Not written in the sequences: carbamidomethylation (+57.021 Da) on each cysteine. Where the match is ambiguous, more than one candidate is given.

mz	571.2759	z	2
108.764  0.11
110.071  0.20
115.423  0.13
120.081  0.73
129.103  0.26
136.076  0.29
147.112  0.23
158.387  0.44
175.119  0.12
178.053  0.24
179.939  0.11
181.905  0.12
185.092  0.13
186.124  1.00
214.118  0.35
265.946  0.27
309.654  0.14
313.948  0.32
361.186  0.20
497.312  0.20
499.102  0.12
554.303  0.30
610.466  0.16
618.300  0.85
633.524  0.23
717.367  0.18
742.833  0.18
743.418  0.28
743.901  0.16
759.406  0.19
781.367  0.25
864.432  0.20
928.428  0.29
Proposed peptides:
#1 NVFYPQM(ox)AR (prob. 0.98)
Mods: oxidation on M7
Elemental formula: C51H76N14O14S
Calculated monoisotopic mass: 1140.5386 Da
Bonds covered: 4 of 8
Source protein: Protein YeeZ (yeeZ, P0AD13)
Location: 221-229
Measured neutral mass: 1140.537 Da
Order not shown by the fragments: N1-V2, P5-A8
Matched peaks: y(1) at 175.119, y(5) at 618.300, y(5)++ at 309.654, y(6) at 781.367, y(7) at 928.428, b(2) at 214.118, b(3) at 361.186, y(5)-CH4SO at 554.303, y(6)-CH4SO at 717.367, y(7)-CH4SO at 864.432, a(2) at 186.124, immonium F at 120.081, immonium Y at 136.076

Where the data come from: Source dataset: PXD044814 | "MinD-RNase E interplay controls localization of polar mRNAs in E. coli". The sample comes from Escherichia coli. Conditions of this sample: strain: chi1488 (minicell-producing); material: minicells (cell poles); extract: anti-GFP pull-down of MS2-GFP-bound RNA, on-bead tryptic digest. The digest was prepared with trypsin. Mass spectrometer: Q Exactive Plus. Peaks come from MaxQuant's processed lists, in which most multiply charged fragments are given as 1+.